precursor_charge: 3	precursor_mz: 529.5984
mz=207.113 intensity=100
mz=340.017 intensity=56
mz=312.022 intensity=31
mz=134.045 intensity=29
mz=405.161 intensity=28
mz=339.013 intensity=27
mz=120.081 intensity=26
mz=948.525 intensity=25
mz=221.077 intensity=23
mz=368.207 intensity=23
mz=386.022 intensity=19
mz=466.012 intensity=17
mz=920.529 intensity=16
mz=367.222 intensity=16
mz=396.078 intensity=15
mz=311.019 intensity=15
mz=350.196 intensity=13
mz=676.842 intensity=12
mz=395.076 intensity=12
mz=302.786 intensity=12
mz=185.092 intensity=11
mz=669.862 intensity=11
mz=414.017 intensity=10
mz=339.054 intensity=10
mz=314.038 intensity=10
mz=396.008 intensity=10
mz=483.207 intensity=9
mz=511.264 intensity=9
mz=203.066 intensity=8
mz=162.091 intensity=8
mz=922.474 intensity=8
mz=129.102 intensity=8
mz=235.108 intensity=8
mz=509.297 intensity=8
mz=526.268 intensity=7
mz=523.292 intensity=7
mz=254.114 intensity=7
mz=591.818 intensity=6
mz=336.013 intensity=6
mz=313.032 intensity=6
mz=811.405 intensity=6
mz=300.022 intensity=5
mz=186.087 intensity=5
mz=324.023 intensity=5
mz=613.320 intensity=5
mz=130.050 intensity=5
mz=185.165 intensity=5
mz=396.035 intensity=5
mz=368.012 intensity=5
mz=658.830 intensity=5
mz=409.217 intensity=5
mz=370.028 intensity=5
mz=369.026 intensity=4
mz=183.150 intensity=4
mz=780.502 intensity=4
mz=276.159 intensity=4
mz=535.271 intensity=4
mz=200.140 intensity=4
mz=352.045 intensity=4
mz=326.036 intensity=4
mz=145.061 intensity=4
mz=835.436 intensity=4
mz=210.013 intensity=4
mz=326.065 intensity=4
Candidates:
1. SFGTRSGTKFLPSSD 0.90
Modifications: none | Precursor mass error: -0.2 ppm | Explained intensity: 33% | Bond coverage: 6 of 14 | Precursor neutral mass: 1585.773 Da
Fragment assignments:
a2: 207.113
y1: 134.045
y4: 405.161
Imm-F: 120.081
y2: 221.077
y13^2: 676.842
y2-18: 203.066
b9: 922.474
b2: 235.108
b10-18^2: 526.268
b11^2: 591.818
b10^2: 535.271

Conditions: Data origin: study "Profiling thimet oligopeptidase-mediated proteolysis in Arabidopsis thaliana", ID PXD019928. The sample originates from Arabidopsis thaliana. Sample conditions: strain: Col-0; material: leaf (rosette); time: 6 weeks; extract: TCA/acetone extract, SCX peptide enrichment. Digested with trypsin. The instrument used was Q Exactive HF-X.